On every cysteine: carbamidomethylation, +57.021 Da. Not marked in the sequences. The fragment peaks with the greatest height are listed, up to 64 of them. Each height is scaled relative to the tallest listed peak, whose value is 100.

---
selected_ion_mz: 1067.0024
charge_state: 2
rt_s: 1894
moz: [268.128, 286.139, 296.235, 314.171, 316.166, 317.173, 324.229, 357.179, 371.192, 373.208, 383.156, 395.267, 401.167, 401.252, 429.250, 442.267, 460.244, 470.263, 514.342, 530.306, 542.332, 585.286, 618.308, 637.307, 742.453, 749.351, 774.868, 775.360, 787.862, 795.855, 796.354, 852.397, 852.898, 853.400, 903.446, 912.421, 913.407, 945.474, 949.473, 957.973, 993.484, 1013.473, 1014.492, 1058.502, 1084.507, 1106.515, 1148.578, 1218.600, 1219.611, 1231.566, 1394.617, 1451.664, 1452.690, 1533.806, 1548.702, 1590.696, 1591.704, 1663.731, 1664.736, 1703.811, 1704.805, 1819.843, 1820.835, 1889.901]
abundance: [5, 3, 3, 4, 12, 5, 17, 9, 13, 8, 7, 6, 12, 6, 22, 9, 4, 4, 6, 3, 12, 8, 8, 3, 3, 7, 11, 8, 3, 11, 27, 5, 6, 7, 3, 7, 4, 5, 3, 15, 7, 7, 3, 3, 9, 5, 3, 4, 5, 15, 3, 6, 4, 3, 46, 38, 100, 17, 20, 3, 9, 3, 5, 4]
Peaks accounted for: 268.128 internal EGV-H2O; 286.139 internal EGV; 314.171 b3; 371.192 b4; 373.208 y3; 401.167 internal EGVD; 442.267 a5; 460.244 y4; 470.263 b5; 585.286 b6; 618.308 y6; 749.351 y7; 774.868 y14++; 912.421 y8; 1013.473 y9; 1058.502 prec-NH3++; 1084.507 y10; 1231.566 y11; 1394.617 y12; 1451.664 y13; 1548.702 y14; 1663.731 y15; 1664.736 y15 isotope; 1819.843 y17; 1820.835 y17 isotope
First choice: AIEGVDPGYFATYMGTSPEK
Confidence in the match: 0.90
PTMs: none
Calculated mass: 2131.9772 Da
Precursor error: +6.1 ppm
Share of listed intensity explained: 38%
Cleavages seen: 14 of 19
Protein: Peptidase, M16 (Pitrilysin) family (MXAN_1141, Q1DD72)
Organism: Myxococcus xanthus
Neutral mass: 2131.990 Da
Termini: one end was not made by the enzyme
Residues whose order the peaks leave open: A1-E3, G15-T16, P18-K20

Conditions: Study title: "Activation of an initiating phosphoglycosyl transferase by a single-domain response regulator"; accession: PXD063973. The biological source of the sample is Myxococcus xanthus DK 1622. Experimental condition: strain: DK1622 background; material: cells. Protein cleavage by trypsin. Run on Orbitrap Exploris 480, fragmented with HCD.